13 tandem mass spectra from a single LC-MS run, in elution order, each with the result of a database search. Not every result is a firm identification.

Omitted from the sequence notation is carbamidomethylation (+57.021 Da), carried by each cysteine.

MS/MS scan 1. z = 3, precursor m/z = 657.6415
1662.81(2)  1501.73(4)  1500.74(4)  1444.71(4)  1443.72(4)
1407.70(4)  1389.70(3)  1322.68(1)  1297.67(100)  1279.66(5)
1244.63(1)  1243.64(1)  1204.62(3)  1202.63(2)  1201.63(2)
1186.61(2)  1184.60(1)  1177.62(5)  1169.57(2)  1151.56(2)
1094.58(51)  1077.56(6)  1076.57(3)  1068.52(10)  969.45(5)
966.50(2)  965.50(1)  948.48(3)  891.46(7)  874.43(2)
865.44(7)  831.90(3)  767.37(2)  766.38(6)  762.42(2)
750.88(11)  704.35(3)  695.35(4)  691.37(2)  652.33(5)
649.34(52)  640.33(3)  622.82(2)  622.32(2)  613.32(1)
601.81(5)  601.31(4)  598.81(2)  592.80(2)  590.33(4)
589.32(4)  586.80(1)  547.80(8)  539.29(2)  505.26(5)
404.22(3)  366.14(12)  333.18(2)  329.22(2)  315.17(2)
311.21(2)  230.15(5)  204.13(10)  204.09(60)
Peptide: TKVN(+876.32)FTAEGK, 90%
Elemental formula: C82H135N15O40
Error: +1.8 ppm
Cleavages seen: 8 of 9
Neutral mass: 1969.903 Da
Stretches of unproven order: T1-K2
Peak annotations: 204.13 [y(2)]; 333.18 [y(3)]; 404.22 [y(4)]; 505.26 [y(5)]; 652.33 [y(6)]; 766.38 [y(7)]; 865.44 [y(8)]; 230.15 [b(2)]; 329.22 [b(3)]; 590.33 [b(5)]; 691.37 [b(6)]; 762.42 [b(7)]; 891.46 [b(8)]; 948.48 [b(9)]; 315.17 [y(3)-H2O]; 311.21 [b(3)-H2O]; 874.43 [b(8)-NH3]; 204.09 [ox HexNAc]; 366.14 [ox HexHexNAc]; 547.80 [Y0^2+]; 649.34 [Y1^2+]; 750.88 [Y2^2+]; 831.90 [Y3^2+]; 1094.58 [Y0]; 1297.67 [Y1]; 1443.72 [Y1+Fuc]; 1500.74 [Y2]; 1662.81 [Y3]; 1444.71 [Y1+Fuc isotope]

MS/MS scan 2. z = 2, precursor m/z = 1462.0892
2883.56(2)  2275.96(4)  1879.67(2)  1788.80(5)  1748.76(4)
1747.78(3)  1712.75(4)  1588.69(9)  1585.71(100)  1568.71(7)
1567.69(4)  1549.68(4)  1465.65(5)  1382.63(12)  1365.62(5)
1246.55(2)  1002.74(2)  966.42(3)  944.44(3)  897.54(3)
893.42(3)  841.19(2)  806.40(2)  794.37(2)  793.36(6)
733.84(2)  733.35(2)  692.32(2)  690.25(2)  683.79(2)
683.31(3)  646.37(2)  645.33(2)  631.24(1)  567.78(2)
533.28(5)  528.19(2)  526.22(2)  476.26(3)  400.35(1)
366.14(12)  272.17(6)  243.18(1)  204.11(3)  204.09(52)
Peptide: FNNNSCLGGFPR with an N-glycan of composition HexNAc2Hex7 (+1540.529 Da); the site is not settled, 90%
Neutral mass: 2922.164 Da
Peak annotations: 272.17 [y(2)]; 476.26 [y(4)]; 533.28 [y(5)]; 646.37 [y(6)]; 806.40 [y(7)]; 893.42 [y(8)]; 204.09 [ox HexNAc]; 366.14 [ox HexHexNAc]; 528.19 [ox Hex2HexNAc]; 793.36 [Y1^2+]; 1382.63 [Y0]; 1585.71 [Y1]; 1788.80 [Y2]

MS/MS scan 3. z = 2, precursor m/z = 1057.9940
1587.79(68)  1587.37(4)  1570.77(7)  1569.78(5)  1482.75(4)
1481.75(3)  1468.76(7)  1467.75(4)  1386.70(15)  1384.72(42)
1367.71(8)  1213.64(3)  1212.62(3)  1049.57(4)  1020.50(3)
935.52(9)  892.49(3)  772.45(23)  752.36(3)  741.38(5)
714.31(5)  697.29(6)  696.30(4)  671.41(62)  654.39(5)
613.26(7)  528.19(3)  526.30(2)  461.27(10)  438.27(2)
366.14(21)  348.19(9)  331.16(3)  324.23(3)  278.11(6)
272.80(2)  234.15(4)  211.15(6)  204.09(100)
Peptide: ATYN(+730.26)YTPIINSK, 90%
Elemental formula: C91H143N17O40
Error: +2.7 ppm
Cleavages seen: 8 of 11
Species: Galleria mellonella
Neutral mass: 2113.973 Da
Stretches of unproven order: A1-T2, P7-I8, S11-K12
Peak annotations: 234.15 [y(2)]; 348.19 [y(3)]; 461.27 [y(4)]; 671.41 [y(6)]; 772.45 [y(7)]; 935.52 [y(8)]; 1049.57 [y(9)]; 1212.62 [y(10)]; 613.26 [b(5)]; 714.31 [b(6)]; 331.16 [y(3)-NH3]; 654.39 [y(6)-NH3]; 696.30 [b(6)-H2O]; 697.29 [b(6)-NH3]; 1020.50 [b(9)-NH3]; 204.09 [ox HexNAc]; 366.14 [ox HexHexNAc]; 528.19 [ox Hex2HexNAc]; 1384.72 [Y0]; 1587.79 [Y1]; 211.15 [int PI]; 278.11 [int YN]; 324.23 [int PII]; 438.27 [int PIIN]

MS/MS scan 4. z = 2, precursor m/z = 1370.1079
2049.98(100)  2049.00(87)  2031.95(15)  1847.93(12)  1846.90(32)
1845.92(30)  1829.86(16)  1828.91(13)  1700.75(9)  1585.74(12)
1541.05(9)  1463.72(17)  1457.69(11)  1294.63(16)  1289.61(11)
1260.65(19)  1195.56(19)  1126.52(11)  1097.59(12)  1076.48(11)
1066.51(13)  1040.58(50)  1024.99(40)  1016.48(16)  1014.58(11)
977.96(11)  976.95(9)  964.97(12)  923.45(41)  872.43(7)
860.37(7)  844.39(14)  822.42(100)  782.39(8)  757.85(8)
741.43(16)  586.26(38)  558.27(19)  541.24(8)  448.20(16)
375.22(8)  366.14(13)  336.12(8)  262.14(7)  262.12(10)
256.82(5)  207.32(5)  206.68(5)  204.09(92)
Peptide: DYGLHPVFHEVYGAN(+892.32)K at M+1, 90%
Elemental formula: C120H176N24O49
Cleavages seen: 9 of 15
Species: Galleria mellonella
Neutral mass: 2738.201 Da (M+1 peak)
Stretches of unproven order: D1-G3, L4-H5, P6-V7, F8-H9, N15-K16
Peak annotations: 1260.65 [y(11)]; 336.12 [b(3)]; 586.26 [b(5)]; 782.39 [b(7)]; 1066.51 [b(9)]; 1195.56 [b(10)]; 1294.63 [b(11)]; 1457.69 [b(12)]; 757.85 [b(13)^2+]; 1585.74 [b(14)]; 558.27 [a(5)]; 204.09 [ox HexNAc]; 366.14 [ox HexHexNAc]; 923.45 [Y0^2+]; 1024.99 [Y1^2+]; 1126.52 [Y2^2+]; 1845.92 [Y0]; 2049.00 [Y1]

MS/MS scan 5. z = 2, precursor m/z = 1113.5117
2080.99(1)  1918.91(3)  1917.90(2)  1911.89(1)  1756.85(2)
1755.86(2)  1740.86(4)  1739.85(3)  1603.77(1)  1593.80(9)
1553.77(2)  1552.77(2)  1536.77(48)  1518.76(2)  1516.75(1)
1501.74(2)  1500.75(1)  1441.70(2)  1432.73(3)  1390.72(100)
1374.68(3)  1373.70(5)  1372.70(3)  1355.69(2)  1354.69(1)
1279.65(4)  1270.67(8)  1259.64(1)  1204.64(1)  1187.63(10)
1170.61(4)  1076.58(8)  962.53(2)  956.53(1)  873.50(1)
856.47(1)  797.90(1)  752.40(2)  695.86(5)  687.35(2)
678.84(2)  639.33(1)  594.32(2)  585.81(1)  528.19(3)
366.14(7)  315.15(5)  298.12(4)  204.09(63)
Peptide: WQGGPIFLN(+1038.38)R, 90%
Elemental formula: C96H148N18O42
Error: +4.0 ppm
Cleavages seen: 2 of 9
Neutral mass: 2225.009 Da
Stretches of unproven order: W1-Q2, G3-I6, F7-R10
Peak annotations: 873.50 [y(8)]; 315.15 [b(2)]; 639.33 [b(6)]; 856.47 [y(8)-NH3]; 298.12 [b(2)-NH3]; 204.09 [ox HexNAc]; 366.14 [ox HexHexNAc]; 528.19 [ox Hex2HexNAc]; 594.32 [Y0^2+]; 695.86 [Y1^2+]; 1187.63 [Y0]; 1390.72 [Y1]; 1536.77 [Y1+Fuc]; 1593.80 [Y2]; 1739.85 [Y2+Fuc]; 1755.86 [Y3]; 1917.90 [Y4]; 1740.86 [Y2+Fuc isotope]; 1918.91 [Y4 isotope]

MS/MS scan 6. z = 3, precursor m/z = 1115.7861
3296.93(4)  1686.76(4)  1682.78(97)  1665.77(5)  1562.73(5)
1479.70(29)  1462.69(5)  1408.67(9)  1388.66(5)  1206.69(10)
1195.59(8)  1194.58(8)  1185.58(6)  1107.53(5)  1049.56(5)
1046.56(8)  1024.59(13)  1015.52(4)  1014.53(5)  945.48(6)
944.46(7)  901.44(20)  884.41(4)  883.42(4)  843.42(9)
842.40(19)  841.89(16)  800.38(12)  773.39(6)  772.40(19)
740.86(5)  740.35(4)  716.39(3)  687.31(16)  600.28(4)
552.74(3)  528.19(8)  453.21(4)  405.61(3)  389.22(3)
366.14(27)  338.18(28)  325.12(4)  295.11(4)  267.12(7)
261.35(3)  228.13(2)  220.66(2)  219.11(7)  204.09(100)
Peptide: YMGN(+1864.63)LTLSFDYR at M+1, 90%
Elemental formula: C137H214N18O75S
Cleavages seen: 7 of 11
Neutral mass: 3344.336 Da (M+1 peak)
Stretches of unproven order: Y1-M2, G3-N4, T6-L7, Y11-R12
Peak annotations: 338.18 [y(2)]; 453.21 [y(3)]; 600.28 [y(4)]; 687.31 [y(5)]; 901.44 [y(7)]; 1014.53 [y(8)]; 1185.58 [y(10)]; 295.11 [b(2)]; 883.42 [y(7)-H2O]; 884.41 [y(7)-NH3]; 267.12 [a(2)]; 204.09 [ox HexNAc]; 366.14 [ox HexHexNAc]; 528.19 [ox Hex2HexNAc]; 740.35 [Y0^2+]; 841.89 [Y1^2+]; 1479.70 [Y0]; 1682.78 [Y1]; 740.86 [Y0^2+ isotope]

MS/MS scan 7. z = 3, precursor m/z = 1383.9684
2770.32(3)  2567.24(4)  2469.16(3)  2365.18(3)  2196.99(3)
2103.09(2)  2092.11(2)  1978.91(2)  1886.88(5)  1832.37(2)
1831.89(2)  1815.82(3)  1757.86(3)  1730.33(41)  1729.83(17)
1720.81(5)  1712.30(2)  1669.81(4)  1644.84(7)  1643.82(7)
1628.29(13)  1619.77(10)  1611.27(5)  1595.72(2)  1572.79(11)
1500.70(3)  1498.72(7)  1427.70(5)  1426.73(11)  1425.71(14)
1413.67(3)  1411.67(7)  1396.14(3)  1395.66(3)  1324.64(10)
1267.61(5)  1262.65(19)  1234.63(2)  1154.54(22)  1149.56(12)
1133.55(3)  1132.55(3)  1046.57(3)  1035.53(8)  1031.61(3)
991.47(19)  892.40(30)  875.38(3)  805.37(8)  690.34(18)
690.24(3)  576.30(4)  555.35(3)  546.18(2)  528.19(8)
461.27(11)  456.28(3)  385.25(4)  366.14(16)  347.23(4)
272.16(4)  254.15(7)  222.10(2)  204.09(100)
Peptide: ASLIAVDNNHNIYFAN(+892.32)SSGLYVSDNDNSIK at M+2, 90%
Elemental formula: C175H271N41O75
Cleavages seen: 22 of 29
Species: Galleria mellonella
Neutral mass: 4148.883 Da (M+2 peak)
Stretches of unproven order: A1-L3, D7-H10, S28-K30
Peak annotations: 347.23 [y(3)]; 461.27 [y(4)]; 576.30 [y(5)]; 690.34 [y(6)]; 805.37 [y(7)]; 892.40 [y(8)]; 991.47 [y(9)]; 1154.54 [y(10)]; 1267.61 [y(11)]; 1324.64 [y(12)]; 1411.67 [y(13)]; 1498.72 [y(14)]; 272.16 [b(3)]; 385.25 [b(4)]; 456.28 [b(5)]; 555.35 [b(6)]; 1035.53 [b(10)]; 1149.56 [b(11)]; 1262.65 [b(12)]; 1425.71 [b(13)]; 1572.79 [b(14)]; 1643.82 [b(15)]; 1757.86 [b(16)]; 875.38 [y(8)-NH3]; 1595.72 [y(15)-NH3]; 254.15 [b(3)-H2O]; 1132.55 [b(11)-NH3]; 204.09 [ox HexNAc]; 366.14 [ox HexHexNAc]; 528.19 [ox Hex2HexNAc]; 1628.29 [Y0^2+]; 1729.83 [Y1^2+]; 1133.55 [b(11)-NH3 isotope]; 1730.33 [Y1^2+ isotope]

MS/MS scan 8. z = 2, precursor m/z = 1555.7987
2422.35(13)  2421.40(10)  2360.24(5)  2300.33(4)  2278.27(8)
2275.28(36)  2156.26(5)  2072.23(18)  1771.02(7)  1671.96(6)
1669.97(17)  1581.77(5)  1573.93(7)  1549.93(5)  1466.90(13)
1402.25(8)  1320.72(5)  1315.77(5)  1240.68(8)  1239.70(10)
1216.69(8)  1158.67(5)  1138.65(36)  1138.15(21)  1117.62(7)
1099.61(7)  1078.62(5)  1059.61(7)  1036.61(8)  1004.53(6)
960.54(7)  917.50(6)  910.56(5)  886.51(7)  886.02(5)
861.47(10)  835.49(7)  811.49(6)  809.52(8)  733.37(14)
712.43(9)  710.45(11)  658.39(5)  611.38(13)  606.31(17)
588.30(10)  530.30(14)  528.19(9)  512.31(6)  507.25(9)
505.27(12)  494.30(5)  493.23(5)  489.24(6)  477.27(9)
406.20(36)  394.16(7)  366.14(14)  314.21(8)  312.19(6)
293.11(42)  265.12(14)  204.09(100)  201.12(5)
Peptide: YELVTPLTSLVVVKPNATK carrying about 1038 Da of N-glycan of unsettled composition, 90%
Neutral mass: 3109.583 Da
Peak annotations: 530.30 [y(5)]; 658.39 [y(6)]; 1466.90 [y(14)]; 293.11 [b(2)]; 406.20 [b(3)]; 505.27 [b(4)]; 606.31 [b(5)]; 917.50 [b(8)]; 1004.53 [b(9)]; 1117.62 [b(10)]; 1216.69 [b(11)]; 1315.77 [b(12)]; 1549.93 [y(15)-H2O]; 588.30 [b(5)-H2O]; 1099.61 [b(10)-H2O]; 811.49 [b(15)-H2O^2+]; 265.12 [a(2)]; 477.27 [a(4)]; 204.09 [ox HexNAc]; 366.14 [ox HexHexNAc]; 528.19 [ox Hex2HexNAc]; 1036.61 [Y0^2+]; 1138.15 [Y1^2+]; 1239.70 [Y2^2+]; 1320.72 [Y3^2+]; 2072.23 [Y0]; 2275.28 [Y1]; 201.12 [int VT]; 312.19 [int TPL]; 314.21 [int LVT]; 512.31 [int PLTSL]; 611.38 [int PLTSLV]; 1138.65 [Y1^2+ isotope]

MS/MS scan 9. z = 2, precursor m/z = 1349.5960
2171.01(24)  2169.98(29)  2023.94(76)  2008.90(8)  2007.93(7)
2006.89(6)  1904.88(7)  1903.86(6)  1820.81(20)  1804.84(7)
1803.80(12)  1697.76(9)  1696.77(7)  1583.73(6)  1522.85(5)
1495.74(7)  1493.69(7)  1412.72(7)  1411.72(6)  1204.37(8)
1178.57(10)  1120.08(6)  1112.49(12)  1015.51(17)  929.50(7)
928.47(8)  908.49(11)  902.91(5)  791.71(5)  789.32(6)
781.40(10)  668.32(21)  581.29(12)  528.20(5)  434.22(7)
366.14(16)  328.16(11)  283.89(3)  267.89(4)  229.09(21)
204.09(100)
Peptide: NNVNSNYSFLSFMQR with an N-glycan of about 876 Da, composition not settled, taking the precursor as the M+1 isotope peak, 90%
Neutral mass: 2697.177 Da
Peak annotations: 434.22 [y(3)]; 581.29 [y(4)]; 668.32 [y(5)]; 781.40 [y(6)]; 928.47 [y(7)]; 1015.51 [y(8)]; 1178.57 [y(9)]; 1493.69 [y(12)]; 229.09 [b(2)]; 328.16 [b(3)]; 789.32 [b(7)-NH3]; 204.09 [ox HexNAc]; 366.14 [ox HexHexNAc]; 528.20 [ox Hex2HexNAc]; 2023.94 [Y1]; 2169.98 [Y1+Fuc]

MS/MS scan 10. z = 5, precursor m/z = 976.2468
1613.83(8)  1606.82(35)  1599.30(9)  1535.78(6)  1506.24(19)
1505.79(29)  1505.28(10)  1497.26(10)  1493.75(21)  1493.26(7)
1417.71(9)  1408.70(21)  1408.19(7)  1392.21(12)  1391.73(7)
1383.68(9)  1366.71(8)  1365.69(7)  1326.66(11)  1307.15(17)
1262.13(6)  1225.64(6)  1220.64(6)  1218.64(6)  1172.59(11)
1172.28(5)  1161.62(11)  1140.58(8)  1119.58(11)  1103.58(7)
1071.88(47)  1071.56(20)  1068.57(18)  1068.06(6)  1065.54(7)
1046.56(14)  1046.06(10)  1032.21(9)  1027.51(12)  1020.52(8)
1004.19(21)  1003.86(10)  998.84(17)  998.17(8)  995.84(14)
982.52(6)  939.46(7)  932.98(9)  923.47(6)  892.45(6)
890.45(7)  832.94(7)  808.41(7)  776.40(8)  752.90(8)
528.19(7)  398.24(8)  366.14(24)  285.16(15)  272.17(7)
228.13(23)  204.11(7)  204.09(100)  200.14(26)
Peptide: NIGLYEN(+1866.69)ATAVHLTIQMLHNNYQVPR at M+1, 90%
Elemental formula: C205H327N45O89S
Cleavages seen: 10 of 25
Neutral mass: 4876.198 Da (M+1 peak)
Stretches of unproven order: N1-I2, Y5-N7, T9-L13, T14-L18, N21-V24, P25-R26
Peak annotations: 272.17 [y(2)]; 776.40 [y(6)]; 890.45 [y(7)]; 1027.51 [y(8)]; 1613.83 [y(13)]; 1068.06 [y(18)^2+]; 1103.58 [y(19)^2+]; 228.13 [b(2)]; 285.16 [b(3)]; 398.24 [b(4)]; 200.14 [a(2)]; 204.09 [ox HexNAc]; 366.14 [ox HexHexNAc]; 528.19 [ox Hex2HexNAc]; 1003.86 [Y0^3+]; 1071.56 [Y1^3+]; 1505.28 [Y0^2+]; 1606.82 [Y1^2+]; 1004.19 [Y0^3+ isotope]; 1068.57 [y(18)^2+ isotope]; 1505.79 [Y0^2+ isotope]

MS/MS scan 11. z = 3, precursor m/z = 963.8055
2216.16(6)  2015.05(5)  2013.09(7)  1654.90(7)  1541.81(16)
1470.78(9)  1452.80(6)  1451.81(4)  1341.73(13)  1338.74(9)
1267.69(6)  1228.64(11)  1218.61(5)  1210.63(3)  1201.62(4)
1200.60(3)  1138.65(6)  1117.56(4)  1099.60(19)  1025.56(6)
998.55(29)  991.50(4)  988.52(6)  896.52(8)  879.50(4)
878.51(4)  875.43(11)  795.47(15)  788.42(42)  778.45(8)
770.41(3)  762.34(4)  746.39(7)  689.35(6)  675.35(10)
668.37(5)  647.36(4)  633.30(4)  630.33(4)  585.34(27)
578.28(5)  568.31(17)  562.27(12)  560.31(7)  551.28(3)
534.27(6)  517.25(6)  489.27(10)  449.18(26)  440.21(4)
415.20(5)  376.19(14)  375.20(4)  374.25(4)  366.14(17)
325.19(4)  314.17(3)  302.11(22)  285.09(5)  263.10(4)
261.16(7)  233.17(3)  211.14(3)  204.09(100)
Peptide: WDFLLAELETPLPLNNK carrying about 876 Da of N-glycan of unsettled composition, 90%
Neutral mass: 2888.395 Da
Peak annotations: 261.16 [y(2)]; 375.20 [y(3)]; 585.34 [y(5)]; 795.47 [y(7)]; 896.52 [y(8)]; 1025.56 [y(9)]; 1138.65 [y(10)]; 1267.69 [y(11)]; 1338.74 [y(12)]; 1451.81 [y(13)]; 302.11 [b(2)]; 449.18 [b(3)]; 562.27 [b(4)]; 675.35 [b(5)]; 746.39 [b(6)]; 875.43 [b(7)]; 988.52 [b(8)]; 1117.56 [b(9)]; 1218.61 [b(10)]; 568.31 [y(5)-NH3]; 778.45 [y(7)-NH3]; 878.51 [y(8)-H2O]; 879.50 [y(8)-NH3]; 1200.60 [b(10)-H2O]; 534.27 [a(4)]; 647.36 [a(5)]; 204.09 [ox HexNAc]; 366.14 [ox HexHexNAc]; 2013.09 [Y0]; 2216.16 [Y1]; 211.14 [int PL]; 263.10 [int DF]; 314.17 [int LAE]; 325.19 [int PLN]; 374.25 [int FLL]; 376.19 [int DFL]; 489.27 [int DFLL]

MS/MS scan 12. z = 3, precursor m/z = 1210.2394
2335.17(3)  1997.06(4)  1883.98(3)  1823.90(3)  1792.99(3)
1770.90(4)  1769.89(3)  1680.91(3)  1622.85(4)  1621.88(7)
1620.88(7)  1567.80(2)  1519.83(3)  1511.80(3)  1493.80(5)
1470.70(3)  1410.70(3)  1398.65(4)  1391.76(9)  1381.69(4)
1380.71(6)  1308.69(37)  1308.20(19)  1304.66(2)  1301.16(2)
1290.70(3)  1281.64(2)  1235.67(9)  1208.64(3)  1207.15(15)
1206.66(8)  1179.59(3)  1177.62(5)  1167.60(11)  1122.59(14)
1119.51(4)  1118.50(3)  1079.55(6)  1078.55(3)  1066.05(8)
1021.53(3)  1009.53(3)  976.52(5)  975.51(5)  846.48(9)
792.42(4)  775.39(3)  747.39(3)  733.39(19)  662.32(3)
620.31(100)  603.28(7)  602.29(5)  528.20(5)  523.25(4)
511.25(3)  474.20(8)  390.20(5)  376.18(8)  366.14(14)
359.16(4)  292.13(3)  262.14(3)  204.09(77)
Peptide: APIPEGN(+1216.42)ITQGVIFELLPFNDK, 90%
Elemental formula: C158H250N28O68
Error: -0.0 ppm
Cleavages seen: 14 of 21
Neutral mass: 3627.696 Da
Stretches of unproven order: A1-I3, P4-I8, D21-K22
Peak annotations: 262.14 [y(2)]; 376.18 [y(3)]; 523.25 [y(4)]; 620.31 [y(5)]; 733.39 [y(6)]; 846.48 [y(7)]; 975.51 [y(8)]; 1122.59 [y(9)]; 1235.67 [y(10)]; 1391.76 [y(12)]; 1519.83 [y(13)]; 1620.88 [y(14)]; 1066.05 [y(19)^2+]; 792.42 [b(8)]; 1021.53 [b(10)]; 1078.55 [b(11)]; 1177.62 [b(12)]; 1290.70 [b(13)]; 1792.99 [b(17)]; 602.29 [y(5)-H2O]; 603.28 [y(5)-NH3]; 662.32 [b(7)-NH3]; 775.39 [b(8)-NH3]; 204.09 [ox HexNAc]; 366.14 [ox HexHexNAc]; 528.20 [ox Hex2HexNAc]; 1206.66 [Y0^2+]; 1308.20 [Y1^2+]; 390.20 [int IFE]; 474.20 [int PFND]; 511.25 [int PEGNI]; 976.52 [y(8) isotope]; 1207.15 [Y0^2+ isotope]; 1308.69 [Y1^2+ isotope]; 1621.88 [y(14) isotope]

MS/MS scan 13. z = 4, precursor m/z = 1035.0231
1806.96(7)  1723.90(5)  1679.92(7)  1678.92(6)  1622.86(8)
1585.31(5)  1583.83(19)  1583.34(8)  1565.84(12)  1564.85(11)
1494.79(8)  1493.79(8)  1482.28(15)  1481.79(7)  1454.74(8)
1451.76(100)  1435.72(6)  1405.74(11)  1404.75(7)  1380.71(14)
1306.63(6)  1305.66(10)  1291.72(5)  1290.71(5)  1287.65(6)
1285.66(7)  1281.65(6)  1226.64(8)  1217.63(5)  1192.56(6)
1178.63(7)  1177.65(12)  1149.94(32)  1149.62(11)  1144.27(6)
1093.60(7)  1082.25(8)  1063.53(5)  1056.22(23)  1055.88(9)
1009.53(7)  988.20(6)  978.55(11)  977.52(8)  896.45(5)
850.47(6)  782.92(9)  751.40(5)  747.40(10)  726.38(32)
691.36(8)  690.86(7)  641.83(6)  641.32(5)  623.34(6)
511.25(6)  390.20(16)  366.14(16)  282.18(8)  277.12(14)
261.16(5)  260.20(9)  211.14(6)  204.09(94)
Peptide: not identified
Neutral mass: 4136.063 Da

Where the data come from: In terms of species, the sample is from Galleria mellonella. The sample: material: saliva; time: larva; medium: beeswax. Digestion protease: trypsin. For these measurements the instrument was Q Exactive HF.